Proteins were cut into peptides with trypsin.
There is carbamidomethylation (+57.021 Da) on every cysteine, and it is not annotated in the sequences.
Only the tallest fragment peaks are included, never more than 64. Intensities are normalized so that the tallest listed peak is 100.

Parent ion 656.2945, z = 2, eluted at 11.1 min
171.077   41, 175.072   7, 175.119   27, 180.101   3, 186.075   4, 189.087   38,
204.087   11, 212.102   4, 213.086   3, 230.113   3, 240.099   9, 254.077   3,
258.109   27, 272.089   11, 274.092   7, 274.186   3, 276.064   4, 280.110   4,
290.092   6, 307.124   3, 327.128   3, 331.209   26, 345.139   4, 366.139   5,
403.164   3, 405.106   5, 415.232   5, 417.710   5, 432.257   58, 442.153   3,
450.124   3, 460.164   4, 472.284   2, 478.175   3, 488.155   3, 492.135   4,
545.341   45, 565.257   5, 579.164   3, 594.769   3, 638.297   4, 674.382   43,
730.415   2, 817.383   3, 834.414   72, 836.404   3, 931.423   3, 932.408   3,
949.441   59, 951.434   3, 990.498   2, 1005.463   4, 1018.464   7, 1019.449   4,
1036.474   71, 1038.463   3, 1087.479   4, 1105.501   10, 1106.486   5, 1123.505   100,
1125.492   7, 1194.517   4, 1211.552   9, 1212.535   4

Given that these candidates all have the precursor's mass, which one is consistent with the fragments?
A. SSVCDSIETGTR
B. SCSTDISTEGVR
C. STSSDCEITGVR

It is C, STSSDCEITGVR. Matched b and y ions per candidate: 3 for A, 3 for B and 13 for C.

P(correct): 99%
Peaks accounted for:
1123.505 → y10
834.414 → y7
1036.474 → y9
949.441 → y8
432.257 → y4
545.341 → y5
674.382 → y6
171.077 → b2-H2O
189.087 → b2
175.119 → y1
258.109 → b3-H2O
331.209 → y3
1105.501 → y10-H2O
175.072 → internal SS
1018.464 → y9-H2O
417.710 → y7^2+
415.232 → y4-NH3
1106.486 → y10-NH3
405.106 → internal DCE
460.164 → b5-H2O
276.064 → internal DC
345.139 → b4-H2O
1019.449 → y9-NH3
932.408 → y8-NH3
817.383 → y7-NH3
274.186 → y2
478.175 → b5
931.423 → y8-H2O
403.164 → internal CEI